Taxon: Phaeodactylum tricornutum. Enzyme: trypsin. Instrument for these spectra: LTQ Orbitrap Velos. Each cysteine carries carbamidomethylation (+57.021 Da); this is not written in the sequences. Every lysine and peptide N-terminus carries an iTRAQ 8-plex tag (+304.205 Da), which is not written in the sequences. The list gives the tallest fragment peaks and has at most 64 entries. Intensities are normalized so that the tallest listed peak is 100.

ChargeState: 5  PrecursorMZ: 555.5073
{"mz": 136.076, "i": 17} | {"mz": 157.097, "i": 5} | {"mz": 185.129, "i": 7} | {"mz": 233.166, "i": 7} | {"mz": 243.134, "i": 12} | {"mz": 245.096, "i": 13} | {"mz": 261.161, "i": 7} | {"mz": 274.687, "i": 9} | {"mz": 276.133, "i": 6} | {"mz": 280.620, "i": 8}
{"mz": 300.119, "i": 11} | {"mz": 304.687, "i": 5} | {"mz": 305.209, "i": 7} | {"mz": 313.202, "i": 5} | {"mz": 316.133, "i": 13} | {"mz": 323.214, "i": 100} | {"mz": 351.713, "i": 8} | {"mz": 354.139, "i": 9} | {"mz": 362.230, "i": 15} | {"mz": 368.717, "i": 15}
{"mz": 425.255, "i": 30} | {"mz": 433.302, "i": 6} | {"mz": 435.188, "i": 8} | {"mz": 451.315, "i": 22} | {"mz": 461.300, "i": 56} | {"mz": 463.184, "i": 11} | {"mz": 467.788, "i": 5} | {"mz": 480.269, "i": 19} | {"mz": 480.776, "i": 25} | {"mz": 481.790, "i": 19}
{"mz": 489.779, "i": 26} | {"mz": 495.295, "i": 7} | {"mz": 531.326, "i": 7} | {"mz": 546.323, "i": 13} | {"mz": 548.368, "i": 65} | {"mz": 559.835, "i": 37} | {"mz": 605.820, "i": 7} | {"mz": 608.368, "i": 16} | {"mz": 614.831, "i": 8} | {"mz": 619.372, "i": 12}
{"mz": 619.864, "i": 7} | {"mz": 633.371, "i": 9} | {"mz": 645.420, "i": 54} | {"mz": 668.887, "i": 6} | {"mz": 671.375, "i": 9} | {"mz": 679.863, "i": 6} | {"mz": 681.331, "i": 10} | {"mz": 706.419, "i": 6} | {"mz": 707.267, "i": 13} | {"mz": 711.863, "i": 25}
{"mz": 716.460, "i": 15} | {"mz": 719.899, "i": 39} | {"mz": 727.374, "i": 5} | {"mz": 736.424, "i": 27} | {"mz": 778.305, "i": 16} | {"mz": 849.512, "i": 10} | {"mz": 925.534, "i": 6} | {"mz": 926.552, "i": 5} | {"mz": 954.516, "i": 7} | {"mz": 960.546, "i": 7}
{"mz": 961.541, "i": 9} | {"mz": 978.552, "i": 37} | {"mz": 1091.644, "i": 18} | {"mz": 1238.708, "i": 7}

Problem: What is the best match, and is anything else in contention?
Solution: GVFQLELFLPSDYPM(+15.99)APPK
Probability correct: 99%

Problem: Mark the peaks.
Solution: 451.315 y1; 548.368 y2; 274.687 y2++; 645.420 y3; 323.214 y3++; 716.460 y4; 960.546 y6; 480.776 y6++; 711.863 y10++; 362.230 b1; 461.300 b2; 608.368 b3; 736.424 b4; 849.512 b5; 978.552 b6; 1091.644 b7; 1238.708 b8; 679.863 y10-CH4SO++; 433.302 a2; 233.166 int(LF-CO); 243.134 int(LE); 245.096 int(PM(+15.99)); 261.161 int(LF); 276.133 int(FQ); 300.119 int(PSD); 316.133 int(PM(+15.99)A); 707.267 int(PSDYPM(+15.99)); 136.076 Imm-Y; 305.209 cleaved tag